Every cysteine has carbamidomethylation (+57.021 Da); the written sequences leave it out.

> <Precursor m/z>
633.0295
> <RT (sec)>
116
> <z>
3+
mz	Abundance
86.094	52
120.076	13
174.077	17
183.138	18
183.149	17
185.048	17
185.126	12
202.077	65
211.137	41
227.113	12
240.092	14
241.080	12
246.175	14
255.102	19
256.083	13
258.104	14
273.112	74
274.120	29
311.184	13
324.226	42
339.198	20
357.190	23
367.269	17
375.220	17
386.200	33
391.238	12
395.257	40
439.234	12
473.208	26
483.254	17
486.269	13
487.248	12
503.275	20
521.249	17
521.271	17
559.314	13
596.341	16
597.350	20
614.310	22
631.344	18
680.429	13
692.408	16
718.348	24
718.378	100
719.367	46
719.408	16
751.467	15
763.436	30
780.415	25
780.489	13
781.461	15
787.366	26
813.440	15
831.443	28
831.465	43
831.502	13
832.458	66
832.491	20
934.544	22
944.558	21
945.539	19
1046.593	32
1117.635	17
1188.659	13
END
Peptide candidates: {"NSALPILAATLLSQQEVK selected as M+1": "55%", "NSALPILAATLLSQ[Deamidated]QEVK": "5%", "other": "40%"}
A deamidated peptide is hard to tell from a heavier isotope of the unmodified one.
Observed mass: 1896.067 Da (M+1 peak)
What each peak is, assuming the first:
immonium L/I 86.09
b2-NH3 185.05
int(AL) 185.13
b2 202.08
int(QE-H2O) 240.09
y2 246.18
b3-H2O 255.10
b3-NH3 256.08
int(QE) 258.10
b3 273.11
b3+i 274.12
int(LPI) 324.23
y3 375.22
b4 386.20
int(ALPI) 395.26
b5 483.25
y4-NH3 486.27
y4 503.28
b6 596.34
b6+i 597.35
y5-NH3 614.31
y5 631.34
b7-NH3 692.41
y6 718.38
b8-NH3 763.44
b8 780.49
y7-H2O 813.44
y7 831.47
y7+i 832.46
b10-H2O 934.54
y8 944.56

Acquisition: Sample conditions: organism: Helicobacter pylori. Digestion enzyme: trypsin.